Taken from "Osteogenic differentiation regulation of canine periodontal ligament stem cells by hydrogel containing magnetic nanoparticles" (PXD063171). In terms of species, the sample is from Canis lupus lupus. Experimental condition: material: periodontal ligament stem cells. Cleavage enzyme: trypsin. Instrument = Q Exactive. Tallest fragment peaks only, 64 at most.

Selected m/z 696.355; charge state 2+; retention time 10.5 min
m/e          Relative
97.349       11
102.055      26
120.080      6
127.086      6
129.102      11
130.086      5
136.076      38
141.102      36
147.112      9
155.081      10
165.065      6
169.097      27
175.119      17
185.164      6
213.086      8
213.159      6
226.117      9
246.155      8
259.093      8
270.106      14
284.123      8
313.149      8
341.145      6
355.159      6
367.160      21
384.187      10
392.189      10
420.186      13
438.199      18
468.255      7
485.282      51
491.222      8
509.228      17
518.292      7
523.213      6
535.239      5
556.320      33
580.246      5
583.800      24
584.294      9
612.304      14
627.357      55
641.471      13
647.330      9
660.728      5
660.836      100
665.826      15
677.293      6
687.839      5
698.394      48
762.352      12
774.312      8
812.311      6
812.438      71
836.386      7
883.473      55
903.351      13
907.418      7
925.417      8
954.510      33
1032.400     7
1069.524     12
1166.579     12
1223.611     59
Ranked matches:
1. APGPDAANAAAPAAAR, probability 99%
Modified residues: none; Molecular formula: C58H94N20O20; Monoisotopic mass: 1390.6953 Da; Matched intensity: 74%; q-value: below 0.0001
Labelled peaks: y15²⁺ 660.84 | y9 812.44 | y14 1223.61 | y10 883.47 | y7 627.36 | y5 485.28 | y8 698.39 | a2 141.10 | y11 954.51 | y6 556.32 | b2 169.10 | y13²⁺ 583.80 | internal PGPD 367.16 | b5 438.20 | y1 175.12 | b6 509.23 | internal GPD 270.11 | y14²⁺ 612.30 | b5-H2O 420.19 | y13 1166.58 | y12 1069.52 | internal PG 155.08 | b3 226.12 | b6-H2O 491.22 | internal PD 213.09 | internal PDA 284.12 | y2 246.16 | b11 907.42 | b10 836.39 | y5-NH3 468.26 | internal GPDA 341.15 | internal PDAA 355.16 | b8-NH3 677.29 | internal PG-CO 127.09 | precursor-NH3²⁺ 687.84